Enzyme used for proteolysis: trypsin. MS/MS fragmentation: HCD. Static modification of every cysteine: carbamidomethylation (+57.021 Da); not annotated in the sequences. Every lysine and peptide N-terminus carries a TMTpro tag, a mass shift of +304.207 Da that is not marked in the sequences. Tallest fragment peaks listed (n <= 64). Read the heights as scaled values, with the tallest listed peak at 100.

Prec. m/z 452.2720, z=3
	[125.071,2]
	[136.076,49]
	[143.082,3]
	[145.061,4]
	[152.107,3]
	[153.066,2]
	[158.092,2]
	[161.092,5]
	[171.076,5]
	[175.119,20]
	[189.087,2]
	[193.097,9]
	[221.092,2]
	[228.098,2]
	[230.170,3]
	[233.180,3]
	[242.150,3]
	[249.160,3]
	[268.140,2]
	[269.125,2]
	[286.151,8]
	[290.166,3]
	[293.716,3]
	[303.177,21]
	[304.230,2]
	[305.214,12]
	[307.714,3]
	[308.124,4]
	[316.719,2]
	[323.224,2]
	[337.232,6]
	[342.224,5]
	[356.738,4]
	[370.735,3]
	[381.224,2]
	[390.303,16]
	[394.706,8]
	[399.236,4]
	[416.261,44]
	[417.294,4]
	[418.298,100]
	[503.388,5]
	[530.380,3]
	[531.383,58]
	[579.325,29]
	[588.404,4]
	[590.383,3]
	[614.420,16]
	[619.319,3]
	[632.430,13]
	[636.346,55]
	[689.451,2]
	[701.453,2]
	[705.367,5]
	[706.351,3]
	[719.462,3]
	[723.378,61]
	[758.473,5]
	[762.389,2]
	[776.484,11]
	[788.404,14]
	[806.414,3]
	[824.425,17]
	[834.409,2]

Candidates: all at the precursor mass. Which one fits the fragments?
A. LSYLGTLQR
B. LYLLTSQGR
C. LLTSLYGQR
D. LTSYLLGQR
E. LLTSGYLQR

E, that is, LLTSGYLQR.

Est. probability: 99%
Fragment matches:
418.298 → b1
723.378 → y6
531.383 → b2
636.346 → y5
136.076 → imm Y
416.261 → y3
579.325 → y4
303.177 → y2
175.119 → y1
824.425 → y7
614.420 → b3-H2O
390.303 → a1
632.430 → b3
305.214 → whole tag
776.484 → b5
193.097 → internal-GY-CO
286.151 → y2-NH3
758.473 → b5-H2O
503.388 → a2
705.367 → y6-H2O
171.076 → internal-TS-H2O
161.092 → internal-TS-CO
399.236 → y3-NH3
308.124 → internal-SGY
145.061 → internal-SG
242.150 → internal-LQ
719.462 → b4
806.414 → y7-H2O
619.319 → y5-NH3
706.351 → y6-NH3
290.166 → y4^2+
158.092 → y1-NH3
701.453 → b4-H2O
189.087 → internal-TS
221.092 → internal-GY